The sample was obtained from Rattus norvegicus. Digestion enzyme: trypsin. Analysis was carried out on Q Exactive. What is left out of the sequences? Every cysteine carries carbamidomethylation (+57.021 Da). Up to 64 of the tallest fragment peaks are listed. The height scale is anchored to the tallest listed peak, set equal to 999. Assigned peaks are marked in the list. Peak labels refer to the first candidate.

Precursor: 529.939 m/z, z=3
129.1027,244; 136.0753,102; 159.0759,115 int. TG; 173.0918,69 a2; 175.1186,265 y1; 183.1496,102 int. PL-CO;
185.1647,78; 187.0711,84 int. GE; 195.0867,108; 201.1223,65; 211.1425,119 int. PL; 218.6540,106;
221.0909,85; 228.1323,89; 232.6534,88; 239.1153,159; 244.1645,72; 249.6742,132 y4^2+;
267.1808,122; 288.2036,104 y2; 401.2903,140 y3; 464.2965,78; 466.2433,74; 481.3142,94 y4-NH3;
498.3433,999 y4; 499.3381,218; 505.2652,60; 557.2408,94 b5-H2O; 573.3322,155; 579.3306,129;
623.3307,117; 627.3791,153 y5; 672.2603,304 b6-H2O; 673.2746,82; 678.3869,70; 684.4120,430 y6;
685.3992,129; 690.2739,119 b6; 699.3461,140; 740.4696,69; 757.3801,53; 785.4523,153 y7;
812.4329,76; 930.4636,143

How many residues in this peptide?
Residues: 14.

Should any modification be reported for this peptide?
No.

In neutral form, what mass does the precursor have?
Multiplying (m/z − 1.00728) by 3 gives a neutral mass of 1586.795 Da.

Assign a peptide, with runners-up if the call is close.
EAMKDDITGEPLIR
Confidence in the match: 0.99
Alternative assignments: none

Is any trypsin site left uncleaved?
Uncut after K4; total 1.